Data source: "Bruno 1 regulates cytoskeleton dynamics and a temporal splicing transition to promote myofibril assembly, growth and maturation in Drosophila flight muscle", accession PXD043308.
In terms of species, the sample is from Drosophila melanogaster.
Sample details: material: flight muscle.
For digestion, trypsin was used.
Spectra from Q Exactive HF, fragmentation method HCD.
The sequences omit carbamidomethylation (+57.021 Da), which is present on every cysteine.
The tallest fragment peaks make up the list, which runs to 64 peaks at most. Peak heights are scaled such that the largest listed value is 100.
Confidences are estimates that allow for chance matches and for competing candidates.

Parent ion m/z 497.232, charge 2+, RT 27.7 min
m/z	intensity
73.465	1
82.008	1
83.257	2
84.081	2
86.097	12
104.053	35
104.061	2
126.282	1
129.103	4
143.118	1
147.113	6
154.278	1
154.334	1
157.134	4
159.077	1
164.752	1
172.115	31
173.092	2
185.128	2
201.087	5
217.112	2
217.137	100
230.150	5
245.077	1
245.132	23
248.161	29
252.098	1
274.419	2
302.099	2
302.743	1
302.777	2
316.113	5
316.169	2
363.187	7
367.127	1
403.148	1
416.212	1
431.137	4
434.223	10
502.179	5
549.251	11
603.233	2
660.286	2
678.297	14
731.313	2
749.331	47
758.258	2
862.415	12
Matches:
  MLAEDADTK [firm]
Modified residues: none
Molecular formula: C40H68N10O17S
Bond coverage: 8 of 8
Observed mass: 992.449 Da
Peaks accounted for: {"217.137": "a(2)", "749.331": "y(7)", "104.053": "imm M", "248.161": "y(2)", "245.132": "b(2)", "678.297": "y(6)", "862.415": "y(8)", "86.097": "imm L/I", "549.251": "y(5)", "434.223": "y(4)", "363.187": "y(3)", "147.113": "y(1)", "230.150": "y(2)-H2O", "316.113": "int AED", "201.087": "int AE", "129.103": "y(1)-H2O", "157.134": "int LA-CO", "316.169": "b(3)", "660.286": "y(6)-H2O", "185.128": "int LA", "173.092": "int AE-CO", "84.081": "imm K-NH3", "302.099": "int DAD", "403.148": "int DADT", "245.077": "int ED", "416.212": "y(4)-H2O"}